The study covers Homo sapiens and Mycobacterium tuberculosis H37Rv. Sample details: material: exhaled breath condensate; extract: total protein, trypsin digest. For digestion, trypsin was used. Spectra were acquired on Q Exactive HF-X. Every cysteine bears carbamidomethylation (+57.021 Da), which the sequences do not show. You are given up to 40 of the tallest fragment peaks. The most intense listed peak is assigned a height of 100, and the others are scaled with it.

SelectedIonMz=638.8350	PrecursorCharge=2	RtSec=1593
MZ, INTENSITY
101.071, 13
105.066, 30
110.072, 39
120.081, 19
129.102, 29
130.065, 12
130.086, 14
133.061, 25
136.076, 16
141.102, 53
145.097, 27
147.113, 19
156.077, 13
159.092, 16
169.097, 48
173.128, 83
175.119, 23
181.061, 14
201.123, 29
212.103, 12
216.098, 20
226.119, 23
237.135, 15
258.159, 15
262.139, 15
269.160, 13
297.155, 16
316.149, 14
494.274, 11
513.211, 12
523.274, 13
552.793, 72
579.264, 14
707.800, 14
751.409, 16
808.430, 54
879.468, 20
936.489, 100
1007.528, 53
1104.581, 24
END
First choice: TAPAGAGGTVTFAR
Estimated probability: 0.99
Alternative assignments: nothing close
Explained intensity: 45%
Bonds covered: 8 of 13
Source protein: NADPH oxidoreductase (Rv3230c, P9WNE9)
Position in protein: 292-305
Taxon: Mycobacterium tuberculosis
Neutral mass: 1275.655 Da
Annotation: immonium F 120.081; a2 145.097; y1 175.119; internal-GGT 216.098; internal-PAG 226.119; internal-APAG 297.155; y4 494.274; y12 2+ 552.793; y7 751.409; y8 808.430; y9 879.468; y10 936.489; y11 1007.528; y12 1104.581